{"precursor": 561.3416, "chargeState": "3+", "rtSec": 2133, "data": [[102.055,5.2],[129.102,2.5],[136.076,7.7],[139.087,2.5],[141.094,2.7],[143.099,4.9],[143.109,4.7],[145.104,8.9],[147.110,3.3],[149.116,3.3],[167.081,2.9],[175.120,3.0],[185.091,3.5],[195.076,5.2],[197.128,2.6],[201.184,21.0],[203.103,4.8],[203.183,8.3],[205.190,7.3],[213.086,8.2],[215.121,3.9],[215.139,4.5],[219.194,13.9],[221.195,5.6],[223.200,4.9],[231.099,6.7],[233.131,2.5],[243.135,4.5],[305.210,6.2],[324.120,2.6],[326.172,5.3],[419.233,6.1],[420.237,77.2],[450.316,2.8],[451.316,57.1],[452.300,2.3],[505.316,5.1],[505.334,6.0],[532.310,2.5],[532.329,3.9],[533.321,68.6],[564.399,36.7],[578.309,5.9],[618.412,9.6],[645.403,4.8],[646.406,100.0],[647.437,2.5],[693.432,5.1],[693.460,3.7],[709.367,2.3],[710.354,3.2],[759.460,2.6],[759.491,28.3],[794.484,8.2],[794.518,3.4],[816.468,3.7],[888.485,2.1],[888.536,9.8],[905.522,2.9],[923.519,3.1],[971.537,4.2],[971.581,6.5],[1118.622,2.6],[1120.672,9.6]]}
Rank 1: [iTRAQ8plex]-DILIETELK[iTRAQ8plex] 0.99
Monoisotopic mass: 1681.0123 Da
Precursor error: -5.5 ppm
Explained intensity: 65%
Bond coverage: 8 of 8
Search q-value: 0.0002
Taxon: Felis catus
Precursor neutral mass: 1681.003 Da
Annotation:
E immonium 102.06
whole tag 305.21
b1 420.24
y1 451.32
a2 505.33
b2 533.32
y2 564.40
a3 618.41
b3 646.41
y3 693.43
b4 759.49
y4 794.48
b5 888.54
y5-18 905.52
y5 923.52
b6-18 971.58
b7 1118.62

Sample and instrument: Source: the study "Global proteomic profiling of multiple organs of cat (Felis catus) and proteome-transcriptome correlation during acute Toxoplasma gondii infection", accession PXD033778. Species sampled: Felis catus. The sample: time: 7 days post-infection. Peptides were generated by digestion with trypsin. Instrument of acquisition: TripleTOF 5600.